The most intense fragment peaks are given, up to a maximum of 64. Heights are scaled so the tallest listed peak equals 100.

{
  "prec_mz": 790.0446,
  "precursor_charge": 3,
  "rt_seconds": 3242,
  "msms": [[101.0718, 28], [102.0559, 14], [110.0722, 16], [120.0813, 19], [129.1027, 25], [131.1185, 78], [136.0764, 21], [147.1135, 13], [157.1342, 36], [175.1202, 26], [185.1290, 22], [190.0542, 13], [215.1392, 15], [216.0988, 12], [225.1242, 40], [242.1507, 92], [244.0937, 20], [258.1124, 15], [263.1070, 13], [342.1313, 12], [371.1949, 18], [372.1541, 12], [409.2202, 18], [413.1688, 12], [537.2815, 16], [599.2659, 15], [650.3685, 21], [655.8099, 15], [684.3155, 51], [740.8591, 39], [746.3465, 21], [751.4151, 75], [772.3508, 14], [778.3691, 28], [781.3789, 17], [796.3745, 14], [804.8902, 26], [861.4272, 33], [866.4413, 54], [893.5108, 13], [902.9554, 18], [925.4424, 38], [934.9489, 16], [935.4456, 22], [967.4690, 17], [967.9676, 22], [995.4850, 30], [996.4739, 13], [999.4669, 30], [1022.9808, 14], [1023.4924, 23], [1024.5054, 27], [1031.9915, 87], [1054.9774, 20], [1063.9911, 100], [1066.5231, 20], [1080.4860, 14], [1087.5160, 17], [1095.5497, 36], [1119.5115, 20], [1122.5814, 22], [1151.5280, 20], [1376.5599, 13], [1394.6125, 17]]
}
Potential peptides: {"LQEEM(ox)LQREEAEN(deam)TLQSFR": "99%"}
Molecular formula: C98H158N28O38S
Calculated mass: 2367.1013 Da
Share of listed intensity explained: 58%
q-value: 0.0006
Observed mass: 2367.112 Da
Order not fixed by the main ion series: L1-Q2, R8-E10, S17-F18
Interpreted peaks:
* 101.0718 = imm Q
* 102.0559 = imm E
* 120.0813 = imm F
* 175.1202 = y1
* 215.1392 = internal TL
* 216.0988 = internal QS
* 225.1242 = b2-17
* 242.1507 = b2
* 258.1124 = internal QE
* 371.1949 = b3
* 409.2202 = y3
* 537.2815 = y4
* 650.3685 = y5
* 740.8591 = y12^2
* 751.4151 = y6
* 796.3745 = y13-17^2
* 804.8902 = y13^2
* 861.4272 = y14^2
* 866.4413 = y7
* 902.9554 = y15-64^2
* 934.9489 = y15^2
* 935.4456 = y15^2 M+1
* 967.4690 = y16-64^2
* 967.9676 = y16-64^2 M+1
* 995.4850 = y8
* 999.4669 = y16^2
* 1031.9915 = y17-64^2
* 1054.9774 = y17-18^2
* 1063.9911 = y17^2
* 1066.5231 = y9
* 1119.5115 = y18-17^2

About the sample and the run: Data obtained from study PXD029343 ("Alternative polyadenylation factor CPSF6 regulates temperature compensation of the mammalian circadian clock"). The sample was taken from Homo sapiens. The sample: strain: U-2 OS; material: cells. Peptides were generated by digestion with trypsin. MS instrument: Q Exactive HF | fragmentation: HCD.